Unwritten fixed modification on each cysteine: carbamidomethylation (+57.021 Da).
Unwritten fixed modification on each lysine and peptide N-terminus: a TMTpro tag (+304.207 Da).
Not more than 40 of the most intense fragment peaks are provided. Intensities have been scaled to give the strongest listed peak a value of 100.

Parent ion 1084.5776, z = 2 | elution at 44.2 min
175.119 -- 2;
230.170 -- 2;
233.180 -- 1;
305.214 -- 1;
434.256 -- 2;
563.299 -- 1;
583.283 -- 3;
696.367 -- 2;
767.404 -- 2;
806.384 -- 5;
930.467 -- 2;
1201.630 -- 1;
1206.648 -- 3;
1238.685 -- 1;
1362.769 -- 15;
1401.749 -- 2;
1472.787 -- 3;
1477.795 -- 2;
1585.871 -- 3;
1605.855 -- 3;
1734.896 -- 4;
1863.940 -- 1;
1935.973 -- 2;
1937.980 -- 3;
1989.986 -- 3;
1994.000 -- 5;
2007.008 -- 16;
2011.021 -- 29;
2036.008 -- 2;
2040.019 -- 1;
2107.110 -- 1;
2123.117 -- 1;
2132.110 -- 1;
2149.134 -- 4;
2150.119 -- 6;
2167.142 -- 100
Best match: EEQDKYAIGSYTR (confidence 0.99)
Precursor error: +0.0 ppm
Intensity explained: 22%
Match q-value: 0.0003
Source protein: Acetyl-CoA acetyltransferase, mitochondrial (Acat1, P17764)
Species: Rattus norvegicus
Stretches of unproven order: G9-T12
Marked peaks:
175.119,y1+
305.214,tag ion
434.256,b1+
563.299,b2+
583.283,y5+
696.367,y6+
767.404,y7+
806.384,b4+
930.467,y8+
1238.685,b5+
1362.769,y9+
1401.749,b6+
1472.787,b7+
1477.795,y10+
1585.871,b8+
1605.855,y11+
1734.896,y12+

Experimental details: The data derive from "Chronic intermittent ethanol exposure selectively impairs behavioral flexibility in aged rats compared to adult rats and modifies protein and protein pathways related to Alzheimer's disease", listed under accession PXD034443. The sample under study is from Rattus norvegicus. Conditions of this sample: material: hippocampus; time: young adult (8 weeks old at start); tmt mix: ethanol gavage and water gavage rats; fraction: 20. Proteins were digested with trypsin. The instrument was Q Exactive HF.